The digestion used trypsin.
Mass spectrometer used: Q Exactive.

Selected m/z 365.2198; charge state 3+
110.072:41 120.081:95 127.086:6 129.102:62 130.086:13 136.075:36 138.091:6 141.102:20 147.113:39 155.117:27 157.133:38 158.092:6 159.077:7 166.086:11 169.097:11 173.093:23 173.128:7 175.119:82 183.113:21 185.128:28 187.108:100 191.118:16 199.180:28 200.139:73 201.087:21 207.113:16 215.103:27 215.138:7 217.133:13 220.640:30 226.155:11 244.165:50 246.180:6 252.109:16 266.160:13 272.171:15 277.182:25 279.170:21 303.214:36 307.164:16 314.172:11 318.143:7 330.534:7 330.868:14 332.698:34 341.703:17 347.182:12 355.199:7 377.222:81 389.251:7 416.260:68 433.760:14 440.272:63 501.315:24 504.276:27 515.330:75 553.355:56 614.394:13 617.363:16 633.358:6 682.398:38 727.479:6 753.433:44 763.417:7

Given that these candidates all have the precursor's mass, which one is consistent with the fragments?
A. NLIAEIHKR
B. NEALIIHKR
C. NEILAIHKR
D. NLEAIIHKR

Answer: A (NLIAEIHKR). In terms of matched b and y ions, the counts are 11 for A, 6 for B, 6 for C and 7 for D.

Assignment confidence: near certain
Fragment ions:
m/z 110.07: H immonium
m/z 158.09: y1-NH3
m/z 175.12: y1
m/z 200.14: a2
m/z 220.64: y3²⁺
m/z 277.18: y4²⁺
m/z 303.21: y2
m/z 314.17: int IAE
m/z 332.70: y5-H2O²⁺
m/z 341.70: y5²⁺
m/z 377.22: y6²⁺
m/z 433.76: y7²⁺
m/z 440.27: y3
m/z 553.36: y4
m/z 682.40: y5
m/z 753.43: y6